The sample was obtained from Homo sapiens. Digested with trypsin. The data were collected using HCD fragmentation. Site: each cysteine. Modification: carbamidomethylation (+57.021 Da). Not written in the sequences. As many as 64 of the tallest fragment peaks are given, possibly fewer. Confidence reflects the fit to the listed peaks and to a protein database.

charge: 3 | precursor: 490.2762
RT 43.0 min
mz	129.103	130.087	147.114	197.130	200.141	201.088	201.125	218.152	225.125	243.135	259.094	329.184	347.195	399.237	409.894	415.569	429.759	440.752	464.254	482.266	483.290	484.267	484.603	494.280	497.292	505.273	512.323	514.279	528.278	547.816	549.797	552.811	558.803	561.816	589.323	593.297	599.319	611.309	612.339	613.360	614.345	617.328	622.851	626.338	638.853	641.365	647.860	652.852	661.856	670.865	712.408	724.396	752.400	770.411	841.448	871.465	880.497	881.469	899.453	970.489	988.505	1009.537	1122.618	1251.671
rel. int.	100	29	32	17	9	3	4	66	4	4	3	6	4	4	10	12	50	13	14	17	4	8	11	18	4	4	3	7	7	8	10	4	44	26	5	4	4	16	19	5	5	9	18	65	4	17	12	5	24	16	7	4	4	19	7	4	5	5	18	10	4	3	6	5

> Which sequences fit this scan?
[-17.0265]-QLKEELRLEEAK
Confidence: 0.99
Runners-up: none

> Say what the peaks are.
ion	m/z
y1-H2O	129.10
y1-NH3	130.09
y1	147.11
a2	197.13
y2-H2O	200.14
internal-EA	201.09
y2-NH3	201.13
y2	218.15
b2	225.13
internal-EL	243.14
internal-EE	259.09
y3-H2O	329.18
y3	347.20
internal-ELR	399.24
y10+++	415.57
y7++	429.76
b7++	440.75
b4-H2O	464.25
b4	482.27
precursor-H2O+++	484.27
precursor-NH3+++	484.60
y8++	494.28
b8++	497.29
internal-ELRL	512.32
internal-EELR	528.28
y9-H2O++	549.80
b9-H2O++	552.81
y9++	558.80
b9++	561.82
y5	589.32
b5-H2O	593.30
b5	611.31
b10-H2O++	617.33
y10++	622.85
b10++	626.34
b11-H2O++	652.85
b11++	661.86
b6	724.40
b7	880.50
b9	1122.62
b10	1251.67